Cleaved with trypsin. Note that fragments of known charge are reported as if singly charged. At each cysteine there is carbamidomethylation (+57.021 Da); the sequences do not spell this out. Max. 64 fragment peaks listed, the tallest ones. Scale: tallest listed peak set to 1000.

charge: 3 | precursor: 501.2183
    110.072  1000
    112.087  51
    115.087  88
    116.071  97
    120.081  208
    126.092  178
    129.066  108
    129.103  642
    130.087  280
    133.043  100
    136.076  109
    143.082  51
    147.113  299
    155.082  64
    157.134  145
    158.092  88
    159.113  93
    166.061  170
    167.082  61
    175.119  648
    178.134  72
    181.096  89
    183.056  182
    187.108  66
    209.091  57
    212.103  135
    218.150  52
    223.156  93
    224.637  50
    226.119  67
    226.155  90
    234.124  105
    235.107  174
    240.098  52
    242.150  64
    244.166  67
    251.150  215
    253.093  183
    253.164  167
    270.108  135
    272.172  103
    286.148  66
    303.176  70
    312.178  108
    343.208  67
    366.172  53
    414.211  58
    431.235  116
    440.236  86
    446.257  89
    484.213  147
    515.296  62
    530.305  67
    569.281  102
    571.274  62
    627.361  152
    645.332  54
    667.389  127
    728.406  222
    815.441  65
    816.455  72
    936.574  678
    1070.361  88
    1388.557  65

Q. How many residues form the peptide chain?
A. Its length is 12 residues.

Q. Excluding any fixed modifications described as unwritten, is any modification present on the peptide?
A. None to report.

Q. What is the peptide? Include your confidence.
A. LHDFECEHDTAK
ID confidence: very strong

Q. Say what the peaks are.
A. 147.113 y1; 218.150 y2; 286.148 y5++; 1388.557 y11; 251.150 b2; 366.172 b3; 129.103 y1-H2O; 130.087 y1-NH3; 223.156 a2; 110.072 imm. H; 120.081 imm. F; 133.043 imm. C(cam)

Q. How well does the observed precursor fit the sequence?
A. A theoretical m/z of 501.2174 puts the error at +1.8 ppm.

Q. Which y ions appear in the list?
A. y1, y2, y5 and y11.